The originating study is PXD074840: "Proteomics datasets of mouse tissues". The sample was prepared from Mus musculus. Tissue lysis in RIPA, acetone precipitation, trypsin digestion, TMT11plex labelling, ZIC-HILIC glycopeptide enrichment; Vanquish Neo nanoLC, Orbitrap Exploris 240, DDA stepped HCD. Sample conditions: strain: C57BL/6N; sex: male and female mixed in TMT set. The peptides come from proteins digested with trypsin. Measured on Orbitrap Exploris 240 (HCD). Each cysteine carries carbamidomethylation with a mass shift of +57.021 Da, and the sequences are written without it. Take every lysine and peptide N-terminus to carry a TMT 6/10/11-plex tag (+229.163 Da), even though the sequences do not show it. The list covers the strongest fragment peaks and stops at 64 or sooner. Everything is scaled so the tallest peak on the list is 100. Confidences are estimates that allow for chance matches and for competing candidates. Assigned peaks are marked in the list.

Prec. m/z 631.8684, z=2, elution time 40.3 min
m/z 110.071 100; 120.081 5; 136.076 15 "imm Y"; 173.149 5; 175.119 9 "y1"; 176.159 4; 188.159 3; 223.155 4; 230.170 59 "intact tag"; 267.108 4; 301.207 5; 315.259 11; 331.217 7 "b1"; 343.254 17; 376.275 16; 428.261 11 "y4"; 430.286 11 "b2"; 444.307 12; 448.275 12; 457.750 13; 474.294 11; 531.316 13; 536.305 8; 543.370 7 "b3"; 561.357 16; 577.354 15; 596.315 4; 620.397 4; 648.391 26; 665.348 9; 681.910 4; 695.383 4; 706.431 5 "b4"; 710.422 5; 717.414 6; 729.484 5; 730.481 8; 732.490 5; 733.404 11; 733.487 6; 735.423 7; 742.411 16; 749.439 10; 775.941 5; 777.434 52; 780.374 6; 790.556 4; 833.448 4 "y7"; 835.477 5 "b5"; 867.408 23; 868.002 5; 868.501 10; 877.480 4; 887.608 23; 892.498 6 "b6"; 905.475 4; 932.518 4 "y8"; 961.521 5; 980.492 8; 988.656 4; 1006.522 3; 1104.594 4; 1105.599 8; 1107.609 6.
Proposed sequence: TVLYEGPVR
Chance of being right: 90%
Not ruled out: none
Modifications: only the fixed ones
Calculated mass: 1261.7233 Da
Precursor mass error: -0.9 ppm
Intensity explained: 20%
Cleavages seen: 7 of 8